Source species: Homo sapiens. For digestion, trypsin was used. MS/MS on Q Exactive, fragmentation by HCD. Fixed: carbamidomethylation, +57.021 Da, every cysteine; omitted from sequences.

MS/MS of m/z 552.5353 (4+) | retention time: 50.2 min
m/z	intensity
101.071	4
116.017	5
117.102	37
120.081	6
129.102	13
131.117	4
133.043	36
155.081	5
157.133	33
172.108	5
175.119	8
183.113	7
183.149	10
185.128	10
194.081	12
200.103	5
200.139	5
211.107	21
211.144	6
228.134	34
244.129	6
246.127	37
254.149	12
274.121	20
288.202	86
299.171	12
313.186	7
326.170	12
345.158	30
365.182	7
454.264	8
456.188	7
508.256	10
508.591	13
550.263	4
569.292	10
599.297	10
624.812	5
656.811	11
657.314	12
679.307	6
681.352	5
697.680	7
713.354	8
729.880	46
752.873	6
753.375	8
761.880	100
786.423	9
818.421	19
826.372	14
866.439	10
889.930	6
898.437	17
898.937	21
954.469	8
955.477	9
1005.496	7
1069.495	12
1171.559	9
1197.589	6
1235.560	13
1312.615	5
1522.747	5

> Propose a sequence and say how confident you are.
VQALCLPLDKDKFEM(ox)DLR, 99%

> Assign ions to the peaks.
Q immonium: 101.07
F immonium: 120.08
C(cam) immonium: 133.04
AL-CO internal: 157.13
QA-CO internal: 172.11
y1: 175.12
LP-CO internal: 183.15
AL internal: 185.13
QA internal: 200.10
a2: 200.14
b2-NH3: 211.11
LP internal: 211.14
b2: 228.13
DK internal: 244.13
LC-CO internal: 246.13
LC internal: 274.12
y2: 288.20
b3: 299.17
QAL internal: 313.19
PLD internal: 326.17
ALC internal: 345.16
PLDK internal: 454.26
y12 3+: 508.26
y12 3+ isotope: 508.59
y4: 550.26
PLDKD internal: 569.29
y9 2+: 599.30
y10-CH4SO 2+: 624.81
y10 2+: 656.81
y10 2+ isotope: 657.31
y5: 679.31
y11-CH4SO 2+: 681.35
y11 2+: 713.35
y12-CH4SO 2+: 729.88
y12-H2O 2+: 752.87
y12-H2O 2+ isotope: 753.38
y12 2+: 761.88
y13-CH4SO 2+: 786.42
y13 2+: 818.42
y6: 826.37
y14-CH4SO 2+: 866.44
y14-NH3 2+: 889.93
y14 2+: 898.44
y14 2+ isotope: 898.94
y7: 954.47
y7 isotope: 955.48
y8-CH4SO: 1005.50
y8: 1069.50
y9: 1197.59
y10: 1312.62
y12: 1522.75